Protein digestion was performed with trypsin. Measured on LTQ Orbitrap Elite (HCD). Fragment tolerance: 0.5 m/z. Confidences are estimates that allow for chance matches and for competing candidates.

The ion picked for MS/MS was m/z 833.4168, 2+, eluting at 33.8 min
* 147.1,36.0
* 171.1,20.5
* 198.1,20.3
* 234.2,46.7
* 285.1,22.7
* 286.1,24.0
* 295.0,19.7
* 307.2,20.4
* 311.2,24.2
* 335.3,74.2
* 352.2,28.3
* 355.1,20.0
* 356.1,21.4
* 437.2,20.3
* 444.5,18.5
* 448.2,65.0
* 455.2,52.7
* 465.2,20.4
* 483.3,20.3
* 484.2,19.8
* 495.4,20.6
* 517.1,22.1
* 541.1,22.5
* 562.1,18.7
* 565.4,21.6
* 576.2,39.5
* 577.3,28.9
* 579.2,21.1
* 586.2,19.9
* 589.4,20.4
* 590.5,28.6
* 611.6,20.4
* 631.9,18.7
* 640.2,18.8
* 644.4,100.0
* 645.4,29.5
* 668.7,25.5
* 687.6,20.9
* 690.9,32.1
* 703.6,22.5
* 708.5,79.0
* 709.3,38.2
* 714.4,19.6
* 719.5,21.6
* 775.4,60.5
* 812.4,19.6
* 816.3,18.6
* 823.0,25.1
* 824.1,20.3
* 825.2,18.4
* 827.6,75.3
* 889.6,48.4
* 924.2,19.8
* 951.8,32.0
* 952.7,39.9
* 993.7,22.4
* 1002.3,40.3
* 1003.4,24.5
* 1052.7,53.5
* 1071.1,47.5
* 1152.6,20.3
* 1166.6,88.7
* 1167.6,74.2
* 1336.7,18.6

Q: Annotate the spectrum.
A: y1 at 147.1, y2 at 234.2, y3 at 335.3, y4 at 448.2, y6 at 644.4, y7 at 775.4, y8 at 889.6, y9 at 1052.7, y10 at 1166.6, y12 at 1336.7, b3-H2O at 198.1, b6-NH3 at 483.3, a7 at 586.2, y6 isotope at 645.4, y10 isotope at 1167.6

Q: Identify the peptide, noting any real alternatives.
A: GSANGINYNMPVITSK
Match probability: 99%

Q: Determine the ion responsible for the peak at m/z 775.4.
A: m/z 775.4, ion y7, the last 7 residues (MPVITSK), charge 1+.